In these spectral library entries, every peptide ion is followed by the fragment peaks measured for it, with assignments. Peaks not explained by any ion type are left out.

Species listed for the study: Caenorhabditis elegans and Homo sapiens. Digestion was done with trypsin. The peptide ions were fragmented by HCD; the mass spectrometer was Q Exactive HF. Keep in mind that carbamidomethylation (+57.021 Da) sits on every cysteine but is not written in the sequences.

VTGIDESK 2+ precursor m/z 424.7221
72.081,1.000 = V immonium
74.061,0.089 = T immonium
84.045,0.088 = E-H2O immonium
84.081,0.182 = K-NH3 immonium
86.097,0.378 = L/I immonium
102.055,0.068 = E immonium
129.102,0.266 = y1-H2O
130.087,0.146 = y1-NH3
147.113,0.336 = y1
173.129,0.491 = a2
183.112,0.065 = b2-H2O
199.071,0.087 = int(ES-H2O)
201.123,0.192 = b2
217.080,0.056 = int(ES)
234.145,0.217 = y2
245.076,0.072 = int(DE)
258.144,0.105 = b3
286.140,0.062 = int(GID)
345.176,0.102 = y3-H2O
363.187,0.297 = y3
478.214,0.123 = y4
648.318,0.277 = y6
749.368,0.203 = y7
Confidence: high

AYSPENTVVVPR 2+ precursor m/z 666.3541
102.056,0.204 = E immonium
136.076,0.680 = Y immonium
157.097,0.249 = int(SP-CO)
175.119,0.337 = y1
185.092,0.225 = int(SP)
199.108,0.315 = int(PE-CO)
201.124,0.123 = int(TV)
207.113,1.000 = a2
216.098,0.135 = int(NT)
227.103,0.421 = int(PE)
235.108,0.708 = b2
251.102,0.103 = int(YS)
255.145,0.163 = y2-NH3
272.172,0.649 = y2
296.124,0.178 = int(SPE-H2O)
314.136,0.110 = int(SPE)
322.140,0.151 = b3
341.146,0.199 = int(PEN)
371.240,0.374 = y3
442.191,0.103 = int(PENT)
470.309,0.605 = y4
496.779,0.173 = y9-H2O²⁺
497.275,0.187 = y9-NH3²⁺
505.786,0.476 = y9²⁺
540.294,0.094 = y10-H2O²⁺
569.378,0.380 = y5
670.425,0.332 = y6
784.470,0.669 = y7
913.512,0.396 = y8
1010.565,0.802 = y9
1097.595,0.355 = y10
Confidence: high